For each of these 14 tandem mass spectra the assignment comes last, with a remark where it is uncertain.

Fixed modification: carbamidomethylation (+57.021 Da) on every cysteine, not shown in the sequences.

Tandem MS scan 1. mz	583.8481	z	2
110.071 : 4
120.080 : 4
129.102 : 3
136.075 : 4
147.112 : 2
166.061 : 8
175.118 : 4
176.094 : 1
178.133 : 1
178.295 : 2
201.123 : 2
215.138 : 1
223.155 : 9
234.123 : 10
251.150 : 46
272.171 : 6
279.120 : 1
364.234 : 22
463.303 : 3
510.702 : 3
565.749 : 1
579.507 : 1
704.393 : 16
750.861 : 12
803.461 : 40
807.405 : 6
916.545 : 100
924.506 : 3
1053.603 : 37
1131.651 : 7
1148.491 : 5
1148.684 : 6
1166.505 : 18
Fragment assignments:
mz,ion
175.118,y1+
704.393,y6+
803.461,y7+
916.545,y8+
1053.603,y9+
251.150,b2+
364.234,b3+
463.303,b4+
223.155,a2+
201.123,SL internal
110.071,Imm-H
Leading candidate: LHLVESLLSR [99%]
Modifications: none
Calculated mass: 1165.6819 Da
Error: -0.2 ppm
Cleavages seen: 5 of 9
Neutral mass: 1165.682 Da

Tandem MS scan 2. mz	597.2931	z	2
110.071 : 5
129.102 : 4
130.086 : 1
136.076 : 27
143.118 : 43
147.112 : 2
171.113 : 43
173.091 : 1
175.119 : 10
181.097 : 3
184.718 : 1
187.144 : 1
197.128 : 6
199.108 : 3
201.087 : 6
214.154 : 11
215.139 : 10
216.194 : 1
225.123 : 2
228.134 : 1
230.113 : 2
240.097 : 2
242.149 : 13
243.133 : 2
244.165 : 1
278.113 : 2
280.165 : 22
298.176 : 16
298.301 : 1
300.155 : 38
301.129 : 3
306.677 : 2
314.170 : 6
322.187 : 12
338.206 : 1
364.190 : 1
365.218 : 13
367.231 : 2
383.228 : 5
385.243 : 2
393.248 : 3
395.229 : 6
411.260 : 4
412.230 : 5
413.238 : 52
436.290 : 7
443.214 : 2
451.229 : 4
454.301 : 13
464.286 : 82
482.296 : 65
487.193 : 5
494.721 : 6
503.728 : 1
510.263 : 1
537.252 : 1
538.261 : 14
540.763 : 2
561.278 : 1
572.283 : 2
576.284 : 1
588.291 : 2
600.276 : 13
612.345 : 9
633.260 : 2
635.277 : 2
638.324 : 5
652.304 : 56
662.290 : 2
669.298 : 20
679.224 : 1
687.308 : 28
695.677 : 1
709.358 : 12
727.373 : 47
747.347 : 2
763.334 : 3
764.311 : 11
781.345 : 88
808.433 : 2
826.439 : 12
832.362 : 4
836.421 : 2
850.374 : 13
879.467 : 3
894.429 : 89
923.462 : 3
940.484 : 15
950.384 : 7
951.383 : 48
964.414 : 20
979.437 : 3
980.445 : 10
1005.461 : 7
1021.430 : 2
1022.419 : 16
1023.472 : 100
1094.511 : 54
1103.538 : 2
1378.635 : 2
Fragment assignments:
mz,ion
175.119,y1+
322.187,y2+
451.229,y3+
538.261,y4+
652.304,y5+
781.345,y6+
894.429,y7+
1023.472,y8+
1094.511,y9+
171.113,b2+
300.155,b3+
413.238,b4+
635.277,y5-NH3+
763.334,y6-H2O+
1005.461,y8-H2O+
503.728,y8-NH3++
395.229,b4-H2O+
143.118,a2+
385.243,a4+
588.291,precursor-H2O++
173.091,AE-CO internal
201.087,AE internal
215.139,EL-CO internal
225.123,EL-H2O internal
243.133,EL internal
314.170,AEL internal
443.214,AELE internal
Leading candidate: VAELENSEFR [99%]
Modifications: none
Calculated mass: 1192.5724 Da
Error: -0.6 ppm
Cleavages seen: 9 of 9
Neutral mass: 1192.572 Da

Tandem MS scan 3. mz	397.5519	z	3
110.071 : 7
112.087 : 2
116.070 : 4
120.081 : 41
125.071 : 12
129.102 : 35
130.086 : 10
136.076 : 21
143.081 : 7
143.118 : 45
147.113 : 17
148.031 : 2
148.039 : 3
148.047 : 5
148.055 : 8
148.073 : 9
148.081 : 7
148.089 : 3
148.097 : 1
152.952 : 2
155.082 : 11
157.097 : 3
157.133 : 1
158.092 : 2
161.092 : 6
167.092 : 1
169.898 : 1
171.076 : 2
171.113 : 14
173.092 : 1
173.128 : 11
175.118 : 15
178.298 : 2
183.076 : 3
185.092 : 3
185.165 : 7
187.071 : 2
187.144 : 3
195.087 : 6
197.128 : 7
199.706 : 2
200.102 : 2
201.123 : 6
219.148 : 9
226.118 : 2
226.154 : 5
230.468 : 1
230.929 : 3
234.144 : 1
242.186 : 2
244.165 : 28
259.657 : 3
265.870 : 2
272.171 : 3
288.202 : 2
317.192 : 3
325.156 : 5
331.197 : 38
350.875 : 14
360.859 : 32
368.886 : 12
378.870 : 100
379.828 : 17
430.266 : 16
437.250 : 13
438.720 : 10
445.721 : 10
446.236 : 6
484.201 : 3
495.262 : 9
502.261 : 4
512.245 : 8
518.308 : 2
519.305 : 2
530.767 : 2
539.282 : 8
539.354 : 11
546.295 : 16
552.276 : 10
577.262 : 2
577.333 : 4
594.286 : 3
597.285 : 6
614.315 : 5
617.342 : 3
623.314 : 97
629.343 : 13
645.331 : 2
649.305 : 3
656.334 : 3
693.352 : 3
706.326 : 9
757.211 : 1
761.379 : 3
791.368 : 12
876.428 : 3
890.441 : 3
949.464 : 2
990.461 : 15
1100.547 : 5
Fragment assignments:
mz,ion
147.113,y1+
244.165,y2+
331.197,y3+
430.266,y4+
577.333,y5+
949.464,y8+
539.282,y9++
242.186,b2+
614.315,b5+
761.379,b6+
129.102,y1-H2O+
130.086,y1-NH3+
226.154,y2-H2O+
157.097,y3-H2O++
530.767,y9-NH3++
597.285,b5-NH3+
120.081,Imm-F
Leading candidate: IKEENFVSPK [99%]
Modifications: none
Calculated mass: 1189.6343 Da
Error: -0.4 ppm
Cleavages seen: 7 of 9
Neutral mass: 1189.634 Da

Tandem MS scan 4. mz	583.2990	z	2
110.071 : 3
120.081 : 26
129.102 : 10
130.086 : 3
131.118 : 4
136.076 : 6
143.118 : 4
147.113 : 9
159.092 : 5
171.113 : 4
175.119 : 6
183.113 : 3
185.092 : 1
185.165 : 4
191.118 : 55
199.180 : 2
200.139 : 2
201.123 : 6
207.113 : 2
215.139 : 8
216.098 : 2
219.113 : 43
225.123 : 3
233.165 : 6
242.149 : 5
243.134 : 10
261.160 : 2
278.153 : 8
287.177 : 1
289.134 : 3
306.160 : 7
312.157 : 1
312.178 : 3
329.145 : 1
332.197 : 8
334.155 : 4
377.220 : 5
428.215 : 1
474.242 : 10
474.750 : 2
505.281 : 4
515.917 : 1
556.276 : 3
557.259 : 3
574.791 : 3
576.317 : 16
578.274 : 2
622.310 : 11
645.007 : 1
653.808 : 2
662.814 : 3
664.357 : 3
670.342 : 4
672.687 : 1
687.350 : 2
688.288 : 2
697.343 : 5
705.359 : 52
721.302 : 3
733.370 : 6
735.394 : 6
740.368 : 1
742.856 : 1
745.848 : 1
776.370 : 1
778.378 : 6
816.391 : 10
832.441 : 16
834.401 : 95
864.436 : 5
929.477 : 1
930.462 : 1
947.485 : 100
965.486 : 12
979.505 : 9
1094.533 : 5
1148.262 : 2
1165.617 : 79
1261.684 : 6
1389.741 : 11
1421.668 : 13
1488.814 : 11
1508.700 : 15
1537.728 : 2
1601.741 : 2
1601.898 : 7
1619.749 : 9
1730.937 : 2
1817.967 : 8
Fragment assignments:
mz,ion
147.113,y1+
278.153,y2+
377.220,y3+
505.281,y4+
576.317,y5+
705.359,y6+
834.401,y7+
947.485,y8+
474.242,y8++
219.113,b2+
332.197,b3+
129.102,y1-H2O+
130.086,y1-NH3+
687.350,y6-H2O+
816.391,y7-H2O+
929.477,y8-H2O+
930.462,y8-NH3+
191.118,a2+
574.791,precursor-NH3++
215.139,LE-CO internal
225.123,LE-H2O internal
233.165,FL-CO internal
243.134,LE internal
261.160,FL internal
329.145,EAQ internal
428.215,EAQV internal
120.081,Imm-F
Leading candidate: AFLEEAQVMK [99%]
Modifications: none
Calculated mass: 1164.5849 Da
Error: -1.2 ppm
Cleavages seen: 8 of 9
Neutral mass: 1164.583 Da

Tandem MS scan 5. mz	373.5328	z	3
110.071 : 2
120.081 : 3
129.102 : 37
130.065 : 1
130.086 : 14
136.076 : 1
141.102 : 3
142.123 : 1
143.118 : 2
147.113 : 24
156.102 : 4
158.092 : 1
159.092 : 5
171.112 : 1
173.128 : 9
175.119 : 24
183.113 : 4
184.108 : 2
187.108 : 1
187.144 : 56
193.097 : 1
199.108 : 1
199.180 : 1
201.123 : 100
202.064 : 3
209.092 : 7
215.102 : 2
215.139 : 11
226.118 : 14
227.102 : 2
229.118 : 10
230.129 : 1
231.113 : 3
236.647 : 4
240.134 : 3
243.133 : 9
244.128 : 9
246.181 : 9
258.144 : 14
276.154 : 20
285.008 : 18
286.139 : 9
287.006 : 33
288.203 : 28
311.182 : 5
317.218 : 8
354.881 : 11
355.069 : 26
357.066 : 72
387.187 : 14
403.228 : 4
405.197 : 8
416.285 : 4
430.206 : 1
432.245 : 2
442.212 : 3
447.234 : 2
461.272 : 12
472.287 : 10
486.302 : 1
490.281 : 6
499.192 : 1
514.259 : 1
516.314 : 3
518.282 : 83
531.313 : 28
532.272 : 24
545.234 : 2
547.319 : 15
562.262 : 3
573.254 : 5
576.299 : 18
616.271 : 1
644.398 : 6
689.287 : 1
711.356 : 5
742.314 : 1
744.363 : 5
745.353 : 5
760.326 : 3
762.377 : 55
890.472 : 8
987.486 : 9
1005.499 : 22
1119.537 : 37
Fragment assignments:
mz,ion
147.113,y1+
246.181,y2+
317.218,y3+
461.272,y5+
576.299,y6+
762.377,y7+
890.472,y8+
1005.499,y9+
229.118,b2+
129.102,y1-H2O+
130.086,y1-NH3+
744.363,y7-H2O+
745.353,y7-NH3+
987.486,y9-H2O+
201.123,a2+
240.134,SAV-H2O internal
258.144,SAV internal
430.206,DKW internal
545.234,DKWD internal
159.092,Imm-W
Leading candidate: IDKWDGSAVK [99%]
Modifications: none
Calculated mass: 1117.5768 Da
Error: -0.2 ppm
Cleavages seen: 8 of 9
Neutral mass: 1117.577 Da

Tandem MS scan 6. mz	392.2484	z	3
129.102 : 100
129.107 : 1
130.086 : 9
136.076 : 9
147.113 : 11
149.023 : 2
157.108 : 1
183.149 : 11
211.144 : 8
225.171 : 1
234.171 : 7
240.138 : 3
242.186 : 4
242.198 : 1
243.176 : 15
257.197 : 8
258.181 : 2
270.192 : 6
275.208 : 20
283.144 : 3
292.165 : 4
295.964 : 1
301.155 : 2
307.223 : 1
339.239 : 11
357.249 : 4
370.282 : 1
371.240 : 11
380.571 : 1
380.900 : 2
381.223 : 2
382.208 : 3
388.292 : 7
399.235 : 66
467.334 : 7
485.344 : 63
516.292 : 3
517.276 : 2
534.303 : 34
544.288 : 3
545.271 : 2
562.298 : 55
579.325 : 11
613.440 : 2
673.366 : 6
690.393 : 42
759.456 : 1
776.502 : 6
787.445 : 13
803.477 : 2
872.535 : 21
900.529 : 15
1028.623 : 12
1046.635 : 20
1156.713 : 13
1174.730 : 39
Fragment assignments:
mz,ion
147.113,y1+
275.208,y2+
388.292,y3+
485.344,y4+
243.176,y4++
613.440,y5+
307.223,y5++
776.502,y6+
270.192,b2+
399.235,b3+
562.298,b4+
690.393,b5+
787.445,b6+
900.529,b7+
1028.623,b8+
129.102,y1-H2O+
130.086,y1-NH3+
257.197,y2-H2O+
258.181,y2-NH3+
370.282,y3-H2O+
467.334,y4-H2O+
381.223,b3-H2O+
382.208,b3-NH3+
544.288,b4-H2O+
545.271,b4-NH3+
673.366,b5-NH3+
242.198,a2+
371.240,a3+
534.303,a4+
759.456,a6+
872.535,a7+
1174.730,precursor+
183.149,PI-CO internal
211.144,PI internal
242.186,IK internal
292.165,YK internal
339.239,KPI internal
136.076,Imm-Y
Leading candidate: RLEYKPIKK [99%]
Modifications: none
Calculated mass: 1173.7234 Da
Error: -0.0 ppm
Cleavages seen: 7 of 8
Neutral mass: 1173.723 Da

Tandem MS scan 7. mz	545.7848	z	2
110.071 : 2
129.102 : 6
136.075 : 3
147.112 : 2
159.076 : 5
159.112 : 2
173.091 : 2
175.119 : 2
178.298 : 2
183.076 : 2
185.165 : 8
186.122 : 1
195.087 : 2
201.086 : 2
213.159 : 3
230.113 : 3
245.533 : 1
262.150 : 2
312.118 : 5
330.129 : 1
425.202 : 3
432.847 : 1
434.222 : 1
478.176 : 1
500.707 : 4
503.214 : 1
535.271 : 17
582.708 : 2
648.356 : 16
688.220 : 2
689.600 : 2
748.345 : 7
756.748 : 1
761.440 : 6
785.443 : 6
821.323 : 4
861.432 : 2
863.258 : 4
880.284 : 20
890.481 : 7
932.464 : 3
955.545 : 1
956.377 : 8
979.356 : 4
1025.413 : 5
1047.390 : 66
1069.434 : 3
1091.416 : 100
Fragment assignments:
mz,ion
147.112,y1+
434.222,y4+
535.271,y5+
648.356,y6+
761.440,y7+
890.481,y8+
201.086,b2+
330.129,b3+
129.102,y1-H2O+
183.076,b2-H2O+
312.118,b3-H2O+
425.202,b4-H2O+
173.091,a2+
Leading candidate: EAELLTSAEK [99%]
Modifications: none
Calculated mass: 1089.5554 Da
Error: -0.3 ppm
Cleavages seen: 6 of 9
Neutral mass: 1089.555 Da

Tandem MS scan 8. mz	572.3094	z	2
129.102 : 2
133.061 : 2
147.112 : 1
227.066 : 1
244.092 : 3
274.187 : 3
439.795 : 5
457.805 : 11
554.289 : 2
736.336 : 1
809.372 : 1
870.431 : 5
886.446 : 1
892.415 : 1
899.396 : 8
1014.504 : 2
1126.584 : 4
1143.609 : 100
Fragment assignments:
mz,ion
274.187,y2+
870.431,b7+
1143.609,precursor+
Leading candidate: RQDLEVEVR [60%]
Neutral mass: 1142.604 Da

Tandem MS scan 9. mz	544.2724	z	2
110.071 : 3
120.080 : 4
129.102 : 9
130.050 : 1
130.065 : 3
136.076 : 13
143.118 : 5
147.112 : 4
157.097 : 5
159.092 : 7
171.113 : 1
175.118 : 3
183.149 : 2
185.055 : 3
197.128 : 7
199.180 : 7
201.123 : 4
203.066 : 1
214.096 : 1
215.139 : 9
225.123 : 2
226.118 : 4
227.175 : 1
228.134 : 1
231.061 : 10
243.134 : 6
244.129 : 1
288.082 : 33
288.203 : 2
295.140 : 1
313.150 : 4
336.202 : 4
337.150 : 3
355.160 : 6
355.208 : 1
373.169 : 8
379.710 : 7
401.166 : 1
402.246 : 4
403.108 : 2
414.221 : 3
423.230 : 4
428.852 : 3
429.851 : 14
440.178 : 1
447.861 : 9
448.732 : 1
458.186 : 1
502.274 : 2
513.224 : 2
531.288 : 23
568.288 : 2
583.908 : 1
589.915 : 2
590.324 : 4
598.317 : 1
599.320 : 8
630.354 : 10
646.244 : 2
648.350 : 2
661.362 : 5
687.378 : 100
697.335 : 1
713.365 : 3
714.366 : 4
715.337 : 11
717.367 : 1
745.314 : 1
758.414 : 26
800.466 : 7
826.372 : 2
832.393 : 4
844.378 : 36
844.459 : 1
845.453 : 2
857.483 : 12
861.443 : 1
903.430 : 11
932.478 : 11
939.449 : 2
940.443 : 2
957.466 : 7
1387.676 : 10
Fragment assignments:
mz,ion
175.118,y1+
288.203,y2+
402.246,y3+
531.288,y4+
630.354,y5+
687.378,y6+
800.466,y7+
857.483,y8+
231.061,b2+
288.082,b3+
401.166,b4+
458.186,b5+
440.178,b5-H2O+
203.066,a2+
373.169,a4+
228.134,GLG internal
Leading candidate: DDGLGVENLR [99%]
Modifications: none
Calculated mass: 1086.5306 Da
Error: -0.3 ppm
Cleavages seen: 8 of 9
Neutral mass: 1086.530 Da

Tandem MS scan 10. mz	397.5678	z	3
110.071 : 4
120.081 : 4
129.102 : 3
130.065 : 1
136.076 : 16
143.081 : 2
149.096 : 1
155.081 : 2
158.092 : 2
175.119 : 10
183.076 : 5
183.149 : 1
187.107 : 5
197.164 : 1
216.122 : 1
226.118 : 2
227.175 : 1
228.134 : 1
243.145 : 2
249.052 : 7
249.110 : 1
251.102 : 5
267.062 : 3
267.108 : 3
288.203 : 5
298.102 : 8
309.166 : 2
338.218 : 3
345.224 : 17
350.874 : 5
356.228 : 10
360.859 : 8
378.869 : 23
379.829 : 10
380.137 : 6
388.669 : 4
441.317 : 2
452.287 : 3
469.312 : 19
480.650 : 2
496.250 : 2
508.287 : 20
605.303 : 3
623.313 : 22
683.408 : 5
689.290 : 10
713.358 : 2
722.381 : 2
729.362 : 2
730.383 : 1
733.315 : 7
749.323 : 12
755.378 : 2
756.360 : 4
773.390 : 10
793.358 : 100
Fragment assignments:
mz,ion
175.119,y1+
288.203,y2+
345.224,y3+
508.287,y4+
623.313,y5+
722.381,y6+
243.145,b2+
356.228,b3+
469.312,b4+
683.408,b6+
158.092,y1-NH3+
605.303,y5-H2O+
226.118,b2-NH3+
338.218,b3-H2O+
452.287,b4-NH3+
441.317,a4+
136.076,Imm-Y
Leading candidate: KNILVDYGLR [99%]
Modifications: none
Calculated mass: 1189.6819 Da
Error: -0.3 ppm
Cleavages seen: 8 of 9
Neutral mass: 1189.682 Da

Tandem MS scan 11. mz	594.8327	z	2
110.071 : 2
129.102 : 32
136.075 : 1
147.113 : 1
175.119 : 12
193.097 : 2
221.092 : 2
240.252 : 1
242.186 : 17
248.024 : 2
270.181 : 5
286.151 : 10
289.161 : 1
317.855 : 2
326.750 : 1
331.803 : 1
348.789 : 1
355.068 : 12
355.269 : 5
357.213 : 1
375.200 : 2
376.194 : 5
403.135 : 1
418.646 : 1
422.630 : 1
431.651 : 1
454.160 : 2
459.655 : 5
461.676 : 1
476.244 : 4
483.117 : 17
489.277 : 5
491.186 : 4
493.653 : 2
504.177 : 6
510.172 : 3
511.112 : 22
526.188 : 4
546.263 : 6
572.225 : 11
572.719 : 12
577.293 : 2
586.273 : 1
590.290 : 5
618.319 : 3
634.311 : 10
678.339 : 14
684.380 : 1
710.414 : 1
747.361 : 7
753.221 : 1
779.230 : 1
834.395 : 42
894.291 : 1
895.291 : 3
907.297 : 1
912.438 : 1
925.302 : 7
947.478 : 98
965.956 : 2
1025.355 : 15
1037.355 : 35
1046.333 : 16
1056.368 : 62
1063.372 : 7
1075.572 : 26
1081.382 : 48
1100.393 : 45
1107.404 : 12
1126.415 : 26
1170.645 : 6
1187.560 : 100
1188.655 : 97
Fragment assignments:
mz,ion
175.119,y1+
289.161,y3+
376.194,y4+
489.277,y5+
618.319,y6+
747.361,y7+
834.395,y8+
947.478,y9+
1075.572,y10+
242.186,b2+
355.269,b3+
1188.655,precursor+
Leading candidate: LKLSEELSGGR [99%]
Modifications: none
Calculated mass: 1187.6510 Da
Error: -0.1 ppm
Cleavages seen: 9 of 10
Neutral mass: 1187.651 Da

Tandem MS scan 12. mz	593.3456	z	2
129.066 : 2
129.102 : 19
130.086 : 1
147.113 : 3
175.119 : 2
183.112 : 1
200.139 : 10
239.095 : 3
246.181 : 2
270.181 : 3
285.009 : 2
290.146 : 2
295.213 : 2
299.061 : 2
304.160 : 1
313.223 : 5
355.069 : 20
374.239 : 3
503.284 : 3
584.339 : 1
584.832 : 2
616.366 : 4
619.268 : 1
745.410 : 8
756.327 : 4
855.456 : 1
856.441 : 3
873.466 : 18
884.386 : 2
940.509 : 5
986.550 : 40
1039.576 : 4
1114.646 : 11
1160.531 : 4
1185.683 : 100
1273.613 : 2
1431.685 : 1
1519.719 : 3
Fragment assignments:
mz,ion
147.113,y1+
246.181,y2+
374.239,y4+
503.284,y5+
616.366,y6+
745.410,y7+
873.466,y8+
986.550,y9+
1114.646,y10+
200.139,b2+
313.223,b3+
940.509,b9+
1039.576,b10+
129.102,y1-H2O+
130.086,y1-NH3+
855.456,y8-H2O+
856.441,y8-NH3+
183.112,b2-NH3+
295.213,b3-H2O+
584.339,precursor-H2O++
584.832,precursor-NH3++
1185.683,precursor+
129.066,GA internal
Leading candidate: AKLQELEGAVK [99%]
Modifications: none
Calculated mass: 1184.6765 Da
Error: +0.1 ppm
Cleavages seen: 9 of 10
Neutral mass: 1184.677 Da

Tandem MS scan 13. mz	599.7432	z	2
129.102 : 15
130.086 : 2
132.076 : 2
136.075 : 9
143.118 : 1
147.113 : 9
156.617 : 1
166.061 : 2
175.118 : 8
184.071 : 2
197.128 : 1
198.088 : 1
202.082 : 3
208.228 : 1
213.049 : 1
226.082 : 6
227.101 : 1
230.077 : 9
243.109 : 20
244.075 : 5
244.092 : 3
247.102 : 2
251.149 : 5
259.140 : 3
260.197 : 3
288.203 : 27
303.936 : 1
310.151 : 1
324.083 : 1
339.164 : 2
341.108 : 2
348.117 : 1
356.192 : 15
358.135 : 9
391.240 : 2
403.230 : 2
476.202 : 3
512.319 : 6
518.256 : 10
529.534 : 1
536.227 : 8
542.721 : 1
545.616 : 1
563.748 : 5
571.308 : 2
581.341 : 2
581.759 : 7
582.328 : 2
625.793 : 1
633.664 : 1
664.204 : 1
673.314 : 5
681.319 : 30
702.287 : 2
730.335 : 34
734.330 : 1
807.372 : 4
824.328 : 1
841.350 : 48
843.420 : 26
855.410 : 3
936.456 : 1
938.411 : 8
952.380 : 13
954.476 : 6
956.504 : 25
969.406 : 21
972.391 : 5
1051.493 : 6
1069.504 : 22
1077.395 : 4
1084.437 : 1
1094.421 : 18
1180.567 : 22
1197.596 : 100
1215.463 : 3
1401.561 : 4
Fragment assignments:
mz,ion
175.118,y1+
288.203,y2+
403.230,y3+
518.256,y4+
681.319,y5+
841.350,y6+
969.406,y7+
1084.437,y8+
542.721,y8++
230.077,b2+
358.135,b3+
824.328,y6-NH3+
952.380,y7-NH3+
476.202,y7-H2O++
213.049,b2-NH3+
341.108,b3-NH3+
664.204,b5-NH3+
202.082,a2+
136.075,Imm-Y
Leading candidate: NDQCYDDIR [99%]
Modifications: only the fixed ones
Calculated mass: 1197.4721 Da
Error: -0.2 ppm
Cleavages seen: 8 of 8
Neutral mass: 1197.472 Da

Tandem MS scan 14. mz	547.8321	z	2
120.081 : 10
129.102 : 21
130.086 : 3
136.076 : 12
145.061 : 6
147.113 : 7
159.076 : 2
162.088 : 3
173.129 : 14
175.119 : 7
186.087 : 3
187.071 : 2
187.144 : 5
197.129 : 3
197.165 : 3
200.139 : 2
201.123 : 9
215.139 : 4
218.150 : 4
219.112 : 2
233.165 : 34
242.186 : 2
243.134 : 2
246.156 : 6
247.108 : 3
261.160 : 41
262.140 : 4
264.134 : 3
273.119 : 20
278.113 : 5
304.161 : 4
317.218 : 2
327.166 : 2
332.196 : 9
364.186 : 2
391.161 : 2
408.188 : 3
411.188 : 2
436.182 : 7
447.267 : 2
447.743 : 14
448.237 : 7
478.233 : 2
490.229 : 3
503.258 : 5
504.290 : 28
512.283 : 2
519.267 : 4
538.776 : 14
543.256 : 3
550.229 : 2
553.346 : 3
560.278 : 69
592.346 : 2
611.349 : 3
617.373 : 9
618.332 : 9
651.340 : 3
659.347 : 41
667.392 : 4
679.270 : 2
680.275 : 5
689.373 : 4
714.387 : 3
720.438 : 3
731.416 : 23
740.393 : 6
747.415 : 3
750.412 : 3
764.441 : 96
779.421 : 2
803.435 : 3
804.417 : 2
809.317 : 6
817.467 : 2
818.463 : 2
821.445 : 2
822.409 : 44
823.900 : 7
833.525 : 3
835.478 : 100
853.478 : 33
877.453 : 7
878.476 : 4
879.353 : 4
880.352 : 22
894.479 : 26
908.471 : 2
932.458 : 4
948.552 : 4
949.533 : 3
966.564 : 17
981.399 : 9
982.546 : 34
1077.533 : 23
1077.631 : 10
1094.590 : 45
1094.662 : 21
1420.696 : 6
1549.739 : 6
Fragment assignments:
mz,ion
147.113,y1+
262.140,y2+
512.283,y4+
611.349,y5+
740.393,y6+
853.478,y7+
966.564,y8+
242.186,b2+
720.438,b6+
833.525,b7+
948.552,b8+
129.102,y1-H2O+
130.086,y1-NH3+
949.533,y8-NH3+
1094.662,precursor+
Leading candidate: KILEVHIDK [99%]
Modifications: none
Calculated mass: 1093.6495 Da
Error: +0.1 ppm
Cleavages seen: 8 of 8
Neutral mass: 1093.650 Da

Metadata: The origin of the sample is Homo sapiens. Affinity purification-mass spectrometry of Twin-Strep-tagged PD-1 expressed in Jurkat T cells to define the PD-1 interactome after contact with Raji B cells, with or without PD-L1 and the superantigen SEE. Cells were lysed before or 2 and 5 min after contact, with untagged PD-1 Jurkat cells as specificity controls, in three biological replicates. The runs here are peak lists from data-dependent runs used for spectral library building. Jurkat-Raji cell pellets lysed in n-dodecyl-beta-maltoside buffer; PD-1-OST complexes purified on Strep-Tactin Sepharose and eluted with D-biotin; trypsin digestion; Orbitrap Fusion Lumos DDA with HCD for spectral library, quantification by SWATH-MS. The protein sample was treated with trypsin for digestion. Acquisition was done on Orbitrap Fusion Lumos. Where isotope peaks gave a fragment's charge, it was converted to its singly charged m/z.